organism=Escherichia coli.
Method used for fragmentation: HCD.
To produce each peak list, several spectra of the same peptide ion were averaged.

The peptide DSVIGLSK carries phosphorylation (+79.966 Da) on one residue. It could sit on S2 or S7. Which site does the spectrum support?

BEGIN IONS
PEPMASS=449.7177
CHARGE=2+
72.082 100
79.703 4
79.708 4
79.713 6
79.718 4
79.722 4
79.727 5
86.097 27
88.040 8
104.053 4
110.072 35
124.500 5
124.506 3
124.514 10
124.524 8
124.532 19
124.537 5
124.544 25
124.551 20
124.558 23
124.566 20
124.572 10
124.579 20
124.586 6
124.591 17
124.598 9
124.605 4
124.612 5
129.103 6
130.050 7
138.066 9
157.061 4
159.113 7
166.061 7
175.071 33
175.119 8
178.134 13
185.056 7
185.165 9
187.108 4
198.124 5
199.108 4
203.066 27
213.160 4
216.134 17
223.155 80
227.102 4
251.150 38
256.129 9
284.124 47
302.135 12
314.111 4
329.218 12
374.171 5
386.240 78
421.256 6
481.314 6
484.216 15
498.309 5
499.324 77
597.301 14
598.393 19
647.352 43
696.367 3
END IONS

Take b(2)+ at 203.066, y(4)+ at 484.216 and y(5)+ at 597.301: this evidence fits S7 and not S2. site: S7 | peptide: DSVIGLS(ph)K.

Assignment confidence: confident, 99%
Labelled peaks:
ion	m/z
y(2)+	314.111
y(4)+	484.216
y(5)+	597.301
y(6)+	696.367
b(2)+	203.066
b(3)+	302.135
y(1)-H2O+	129.103
y(2)-H3PO4+	216.134
y(3)-H3PO4+	329.218
y(4)-H3PO4+	386.240
y(5)-H3PO4+	499.324
y(6)-H3PO4+	598.393
b(2)-H2O+	185.056
b(3)-H2O+	284.124
a(1)+	88.040
a(2)+	175.071
int(SV-CO)	159.113
int(VI-CO)	185.165
int(SV)	187.108
int(VI)	213.160
Imm-V	72.082
Imm-L/I	86.097